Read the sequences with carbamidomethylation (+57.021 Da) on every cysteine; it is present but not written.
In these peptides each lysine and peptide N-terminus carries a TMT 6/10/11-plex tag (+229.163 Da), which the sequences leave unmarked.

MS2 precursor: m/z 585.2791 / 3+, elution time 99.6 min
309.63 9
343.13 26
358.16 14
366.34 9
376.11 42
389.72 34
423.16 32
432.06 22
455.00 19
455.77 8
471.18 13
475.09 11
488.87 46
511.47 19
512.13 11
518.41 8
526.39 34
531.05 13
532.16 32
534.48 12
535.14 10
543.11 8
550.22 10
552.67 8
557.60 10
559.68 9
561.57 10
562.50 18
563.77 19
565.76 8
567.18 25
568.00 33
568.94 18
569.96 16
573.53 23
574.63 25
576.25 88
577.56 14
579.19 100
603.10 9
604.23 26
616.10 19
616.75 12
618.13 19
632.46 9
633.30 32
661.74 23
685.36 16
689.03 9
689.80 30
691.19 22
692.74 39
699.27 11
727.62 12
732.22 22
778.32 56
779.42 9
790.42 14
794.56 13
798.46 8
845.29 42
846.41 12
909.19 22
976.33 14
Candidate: LCNDLMSCVQER 0.99
Calculated mass: 1752.8160 Da | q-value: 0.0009 | Protein match: Protein kinase C and casein kinase substrate in neurons protein 1 (Pacsin1, Q61644) | Neutral mass: 1752.815 Da | Residues whose order the peaks leave open: C2-D4, Q10-E11
Explained peaks: prec-18^3+ at 579.19, y_6 at 778.32, b_6^2+ at 488.87, b_5 at 845.29, y_6^2+ at 389.72, b_7^2+ at 532.16, b_1 at 343.13, b_9^2+ at 661.74, b_4 at 732.22, y_7 at 909.19, y_3 at 432.06, y_5 at 691.19, y_7^2+ at 455.00, b_6 at 976.33, b_11^2+ at 790.42, y_4 at 531.05, b_5 13C at 846.41, y_8^2+ at 512.13, y_6 13C at 779.42

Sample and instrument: The study covers Homo sapiens and Mus musculus. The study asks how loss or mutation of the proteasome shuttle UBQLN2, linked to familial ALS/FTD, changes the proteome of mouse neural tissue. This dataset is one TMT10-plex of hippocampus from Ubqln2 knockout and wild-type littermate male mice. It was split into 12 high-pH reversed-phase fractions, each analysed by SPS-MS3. Sample conditions: material: hippocampus; tmt channels: Ubqln2 knockout and wild type littermates mixed; method: TMT10-plex SPS-MS3, Orbitrap Fusion; fraction: 6. Protease for the digest: trypsin. MS2 fragmentation method: CID. Fragments were measured at unit resolution, so match them within 0.5 m/z.